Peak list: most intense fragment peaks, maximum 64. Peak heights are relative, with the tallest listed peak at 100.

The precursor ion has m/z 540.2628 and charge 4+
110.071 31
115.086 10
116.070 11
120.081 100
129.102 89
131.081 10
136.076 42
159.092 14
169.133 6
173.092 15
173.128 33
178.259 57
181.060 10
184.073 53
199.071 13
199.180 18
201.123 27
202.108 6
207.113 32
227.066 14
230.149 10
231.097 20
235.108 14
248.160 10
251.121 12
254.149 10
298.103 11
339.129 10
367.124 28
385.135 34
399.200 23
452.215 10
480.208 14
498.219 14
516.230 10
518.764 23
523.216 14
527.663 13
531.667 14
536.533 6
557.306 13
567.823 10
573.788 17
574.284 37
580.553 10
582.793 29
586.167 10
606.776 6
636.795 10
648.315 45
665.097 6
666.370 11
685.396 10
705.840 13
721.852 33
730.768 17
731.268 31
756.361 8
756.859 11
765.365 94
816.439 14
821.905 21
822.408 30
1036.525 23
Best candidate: EDASLLSFMQGYMKHATKT
Confidence: 0.99
Modifications: none; Precursor error: -0.6 ppm; Matched intensity: 58%; Cleavages seen: 10 of 18; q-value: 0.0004; Residues whose order the peaks leave open: E1-L5, G11-Y12, H15-T17, K18-T19
Interpreted peaks:
  110.07 imm H
  116.07 y2-NH3++
  120.08 imm F
  136.08 imm Y
  173.09 int(AT)
  173.13 int(SL-CO)
  201.12 int(SL)
  207.11 int(SF-CO)
  227.07 b2-H2O
  230.15 y2-H2O
  235.11 int(SF)
  248.16 y2
  298.10 b3-H2O
  385.14 b4-H2O
  498.22 b5-H2O
  516.23 b5
  518.76 y9++
  557.31 y5
  573.79 y10-H2O++
  574.28 y10-NH3++
  582.79 y10++
  648.32 y11++
  685.40 y6
  721.85 y12++
  756.36 y13-H2O++
  756.86 y13-NH3++
  765.37 y13++
  816.44 y7
  821.91 y14++
  822.41 y14++ isotope
  1036.53 y9

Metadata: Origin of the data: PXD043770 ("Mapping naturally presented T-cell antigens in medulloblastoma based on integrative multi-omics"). The sample material stems from Homo sapiens. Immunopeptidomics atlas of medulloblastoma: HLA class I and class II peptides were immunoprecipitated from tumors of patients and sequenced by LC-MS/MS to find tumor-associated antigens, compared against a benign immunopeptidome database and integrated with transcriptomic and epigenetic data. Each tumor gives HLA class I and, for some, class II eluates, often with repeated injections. Sample details: material: brain tumor tissue; clinical group: medulloblastoma; extract: HLA class II immunoprecipitation (Tü39 and L243). The peptides were measured without protease digestion. Instrument: Orbitrap Fusion Lumos, HCD.